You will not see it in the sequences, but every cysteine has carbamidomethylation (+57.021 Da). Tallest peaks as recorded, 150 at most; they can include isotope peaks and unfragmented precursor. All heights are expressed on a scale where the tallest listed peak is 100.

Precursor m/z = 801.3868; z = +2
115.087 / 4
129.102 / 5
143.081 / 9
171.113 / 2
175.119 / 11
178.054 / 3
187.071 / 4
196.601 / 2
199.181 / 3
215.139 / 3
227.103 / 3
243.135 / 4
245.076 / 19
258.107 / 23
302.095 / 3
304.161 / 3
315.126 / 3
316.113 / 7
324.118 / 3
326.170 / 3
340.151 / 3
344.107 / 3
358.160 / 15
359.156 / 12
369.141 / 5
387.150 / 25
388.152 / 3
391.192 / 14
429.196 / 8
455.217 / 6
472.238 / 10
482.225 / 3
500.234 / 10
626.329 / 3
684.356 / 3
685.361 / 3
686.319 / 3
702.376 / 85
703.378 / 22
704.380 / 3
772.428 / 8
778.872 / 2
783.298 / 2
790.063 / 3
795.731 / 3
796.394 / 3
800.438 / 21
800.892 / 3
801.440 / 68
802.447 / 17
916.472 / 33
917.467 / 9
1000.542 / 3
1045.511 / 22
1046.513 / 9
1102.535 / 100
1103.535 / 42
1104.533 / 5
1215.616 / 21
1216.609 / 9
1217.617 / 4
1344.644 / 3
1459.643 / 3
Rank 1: AADELGEDVPTISER [99%]
Modifications: none | Calculated mass: 1600.7580 Da | Precursor mass error: +0.6 ppm | Bond coverage: 10 of 14 | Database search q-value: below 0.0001 | Source protein: Cysteine--tRNA ligase (cysS, A0ABM5M3E5) | Location: 78-92 | Measured neutral mass: 1600.759 Da
Explained peaks: y10 = 1102.535, y6 = 702.376, y10 isotope = 1103.535, y8 = 916.472, b4 = 387.150, b3 = 258.107, y6 isotope = 703.378, y9 = 1045.511, y11 = 1215.616, DE internal = 245.076, DEL internal = 358.160, y3 = 391.192, a4 = 359.156, y1 = 175.119, a5 = 472.238, b5 = 500.234, y11 isotope = 1216.609, b2 = 143.081, y9 isotope = 1046.513, ADEL internal = 429.196, ADE internal = 316.113, y10 2nd isotope = 1104.533, b4-18 = 369.141, AD internal = 187.071, EL internal = 243.135, a2 = 115.087, y11 2nd isotope = 1217.617, b5-18 = 482.225, b4 isotope = 388.152, y6 2nd isotope = 704.380, y2 = 304.161, DEL-18 internal = 340.151, GED internal = 302.095, TI internal = 215.139, LG internal = 171.113

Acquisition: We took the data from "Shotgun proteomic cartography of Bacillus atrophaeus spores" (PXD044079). The biological material was derived from Bacillus atrophaeus ATCC 9372. The sample: strain: ATCC 9372; material: spores; extract: SDS-PAGE single band, trypsin digest. Digested with trypsin. Data were collected on Q Exactive HF.